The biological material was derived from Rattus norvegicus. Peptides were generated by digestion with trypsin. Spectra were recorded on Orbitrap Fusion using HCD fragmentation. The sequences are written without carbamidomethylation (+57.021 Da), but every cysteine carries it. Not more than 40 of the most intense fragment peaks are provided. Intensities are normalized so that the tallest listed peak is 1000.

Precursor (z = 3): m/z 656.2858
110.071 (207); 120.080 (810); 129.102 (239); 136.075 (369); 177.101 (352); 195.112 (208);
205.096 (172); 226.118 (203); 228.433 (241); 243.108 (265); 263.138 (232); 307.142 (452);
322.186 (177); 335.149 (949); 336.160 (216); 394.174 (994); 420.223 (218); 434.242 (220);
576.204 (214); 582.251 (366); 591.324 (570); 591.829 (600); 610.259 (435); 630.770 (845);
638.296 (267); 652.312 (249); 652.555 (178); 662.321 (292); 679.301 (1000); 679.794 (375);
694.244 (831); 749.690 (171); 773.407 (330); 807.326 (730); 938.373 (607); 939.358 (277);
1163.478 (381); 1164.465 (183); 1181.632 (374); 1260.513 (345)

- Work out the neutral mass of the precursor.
  First m/z − 1.00728, then × 3: 1965.836 Da.

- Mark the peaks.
  y(2) at 335.149, y(5) at 694.244, y(6) at 807.326, y(7) at 938.373, y(9) at 1163.478, y(9)²⁺ at 582.251, y(10) at 1260.513, y(10)²⁺ at 630.770, y(11)²⁺ at 679.301, b(2) at 205.096, b(5) at 610.259, a(2) at 177.101, int(PP) at 195.112, int(PQ) at 226.118, int(NQ) at 243.108, int(PPPQ) at 420.223, imm. F at 120.080, imm. Y at 136.075

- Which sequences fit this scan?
  GFNQYPPPQMLEDDCR, 0.99